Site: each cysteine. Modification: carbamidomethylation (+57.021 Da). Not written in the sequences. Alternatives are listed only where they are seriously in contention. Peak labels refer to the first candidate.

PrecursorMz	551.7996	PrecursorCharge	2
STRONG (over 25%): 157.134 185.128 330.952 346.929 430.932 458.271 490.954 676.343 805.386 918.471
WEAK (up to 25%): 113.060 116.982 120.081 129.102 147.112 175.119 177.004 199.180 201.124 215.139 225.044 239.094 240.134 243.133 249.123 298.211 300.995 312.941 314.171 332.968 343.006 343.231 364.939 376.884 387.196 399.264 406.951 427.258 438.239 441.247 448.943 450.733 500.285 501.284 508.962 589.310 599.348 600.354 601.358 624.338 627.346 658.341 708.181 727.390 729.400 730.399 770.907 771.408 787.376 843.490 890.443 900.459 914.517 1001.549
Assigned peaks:
a2	157.134
y1	175.119
b2	185.128
int. LE-CO	215.139
int. LE	243.133
b3	298.211
b4	427.258
y4-NH3	441.247
y8-H2O(2+)	450.733
y4	458.271
y5	589.310
y6-H2O	658.341
y6	676.343
y7-H2O	787.376
y7	805.386
y8-H2O	900.459
y8	918.471
Potential peptides:
  ALLESMPSVR, 0.99
Elemental formula: C47H83N13O15S | Calculated mass: 1101.5852 Da | From protein: Leucine-rich repeat and transmembrane domain-containing protein 1 (LRTM1, Q9HBL6) | Position in protein: 164-173 | Measured neutral mass: 1101.585 Da

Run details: The sample was taken from Homo sapiens. enzyme=trypsin. Fragmentation was carried out by HCD.